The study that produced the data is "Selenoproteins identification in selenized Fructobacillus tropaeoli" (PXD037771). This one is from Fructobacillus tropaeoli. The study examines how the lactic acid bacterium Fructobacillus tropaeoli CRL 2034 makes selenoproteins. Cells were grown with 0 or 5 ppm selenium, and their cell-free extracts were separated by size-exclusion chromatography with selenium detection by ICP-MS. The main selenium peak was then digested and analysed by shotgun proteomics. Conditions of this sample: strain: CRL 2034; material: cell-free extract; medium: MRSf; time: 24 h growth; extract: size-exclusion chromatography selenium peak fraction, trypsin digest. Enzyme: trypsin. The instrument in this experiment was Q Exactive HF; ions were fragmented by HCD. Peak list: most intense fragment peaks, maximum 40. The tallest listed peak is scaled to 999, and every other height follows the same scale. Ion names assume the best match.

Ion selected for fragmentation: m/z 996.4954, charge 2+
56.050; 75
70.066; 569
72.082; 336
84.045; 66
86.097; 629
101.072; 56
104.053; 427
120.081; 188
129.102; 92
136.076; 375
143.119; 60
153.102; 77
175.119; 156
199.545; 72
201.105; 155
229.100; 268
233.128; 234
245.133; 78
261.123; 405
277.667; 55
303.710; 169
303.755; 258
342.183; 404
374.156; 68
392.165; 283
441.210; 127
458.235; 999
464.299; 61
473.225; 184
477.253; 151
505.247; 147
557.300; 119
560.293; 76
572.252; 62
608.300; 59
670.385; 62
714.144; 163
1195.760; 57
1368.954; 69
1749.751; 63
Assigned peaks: immonium P (70.07), immonium V (72.08), immonium E-H2O (84.05), immonium L/I (86.10), immonium M (104.05), immonium Y (136.08), y1 (175.12), int(PM-CO) (201.11), int(PM) (229.10), a2 (233.13), int(ML) (245.13), b2 (261.12), int(PML) (342.18), b3-H2O (374.16), b3 (392.17), y4-NH3 (441.21), y4 (458.24), int(PMLM) (473.23), a4 (477.25), b4 (505.25), y5 (557.30), y6 (670.39)
First choice: YPMLMLDTVEELVPGER [strong, 90%]
PTMs: none; Matched intensity: 78%; Bonds covered: 7 of 16; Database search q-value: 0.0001; From protein: 3-hydroxyacyl-[acyl-carrier-protein] dehydratase FabZ (fabZ, A0A3F3GZP6); Species: Fructobacillus tropaeoli; Measured neutral mass: 1990.976 Da; Order taken from the database: Y1-P2, M5-E11, P14-E16